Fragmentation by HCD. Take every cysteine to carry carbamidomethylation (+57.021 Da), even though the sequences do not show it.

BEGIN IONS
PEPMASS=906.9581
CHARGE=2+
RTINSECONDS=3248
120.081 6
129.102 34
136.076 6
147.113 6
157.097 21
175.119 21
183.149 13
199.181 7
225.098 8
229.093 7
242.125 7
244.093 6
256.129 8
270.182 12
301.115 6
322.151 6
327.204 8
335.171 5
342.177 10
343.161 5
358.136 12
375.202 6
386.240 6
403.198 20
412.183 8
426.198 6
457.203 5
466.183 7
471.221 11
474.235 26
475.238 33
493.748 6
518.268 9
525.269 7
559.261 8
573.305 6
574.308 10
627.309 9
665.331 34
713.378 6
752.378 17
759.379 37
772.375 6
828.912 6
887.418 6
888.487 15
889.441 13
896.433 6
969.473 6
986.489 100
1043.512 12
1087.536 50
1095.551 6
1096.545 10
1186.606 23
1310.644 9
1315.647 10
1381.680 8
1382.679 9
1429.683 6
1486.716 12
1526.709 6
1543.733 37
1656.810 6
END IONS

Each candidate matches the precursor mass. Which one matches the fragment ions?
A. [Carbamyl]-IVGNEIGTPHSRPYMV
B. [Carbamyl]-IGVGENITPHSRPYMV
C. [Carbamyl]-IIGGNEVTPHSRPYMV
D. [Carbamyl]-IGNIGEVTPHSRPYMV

C = [Carbamyl]-IIGGNEVTPHSRPYMV. Ion types: b and y; matched: 9 for A, 9 for B, 17 for C and 12 for D.

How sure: very high, 99%
Fragment matches:
- a1, 129.102
- immonium Y, 136.076
- b1, 157.097
- HS internal, 225.098
- GGN internal, 229.093
- NE internal, 244.093
- b2, 270.182
- GNE internal, 301.115
- PHS internal, 322.151
- b3, 327.204
- IGGN internal, 342.177
- NEV internal, 343.161
- GGNE internal, 358.136
- y8^2, 493.748
- b6, 627.309
- y6, 752.378
- y14^2, 772.375
- y15^2, 828.912
- y7, 889.441
- y8, 986.489
- y9, 1087.536
- y10, 1186.606
- y11, 1315.647
- y12, 1429.683
- y13, 1486.716
- y14-NH3, 1526.709
- y14, 1543.733
- y15, 1656.810